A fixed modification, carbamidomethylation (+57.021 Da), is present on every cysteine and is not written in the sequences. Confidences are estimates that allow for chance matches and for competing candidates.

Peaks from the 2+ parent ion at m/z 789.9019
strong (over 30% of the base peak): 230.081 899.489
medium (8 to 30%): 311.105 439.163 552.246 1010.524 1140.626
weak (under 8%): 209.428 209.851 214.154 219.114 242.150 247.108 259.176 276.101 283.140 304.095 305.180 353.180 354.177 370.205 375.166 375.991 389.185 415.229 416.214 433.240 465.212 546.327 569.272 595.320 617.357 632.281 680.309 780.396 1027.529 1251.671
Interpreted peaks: 214.154: int. QL-CO; 242.150: int. QL; 247.108: b2-CH4SO; 276.101: int. M(ox)Q; 283.140: int. QPG; 305.180: y3; 311.105: b2; 354.177: int. PGQA; 370.205: int. QLQ; 375.166: b3-CH4SO; 389.185: int. M(ox)QL; 415.229: y4-H2O; 416.214: y4-NH3; 433.240: y4; 439.163: b3; 546.327: y5; 552.246: b4; 595.320: int. PGQAIQ; 617.357: y6; 680.309: b5; 899.489: y9; 1010.524: y10-NH3; 1140.626: y11; 1251.671: y12-NH3
Top hit: YM(ox)QLQPGQAIQGTK
Estimated probability: 0.99
Elemental formula: C68H111N19O22S; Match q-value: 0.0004; Stretches of unproven order: Y1-M2, P6-Q8, G12-K14

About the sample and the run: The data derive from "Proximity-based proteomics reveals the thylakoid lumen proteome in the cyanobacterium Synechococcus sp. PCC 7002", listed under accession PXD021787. The study's record names Synechococcus sp. and Picosynechococcus sp. PCC 7002. In vivo biotin-phenol/H2O2 labelling, bead-beating lysis in RIPA buffer, streptavidin bead enrichment, on-bead trypsin digestion, STAGE-tip desalting; nanoLC on BEH C18 with a 160 min gradient, Q Exactive HF-X top-12 DDA; MaxQuant LFQ. Experimental condition: strain: PCC 7002; material: cells; medium: A+ medium, 37 °C, continuous light; treatment: biotin-phenol 2.5 mM 30 min then H2O2 10 mM 1 min (APEX2 labelling); extract: streptavidin enrichment of biotinylated proteins, on-bead trypsin digest. The protease here was trypsin. Instrument: Q Exactive HF-X. These are deconvoluted peaks, so an ion of higher charge, the precursor included, can appear at its 1+ m/z.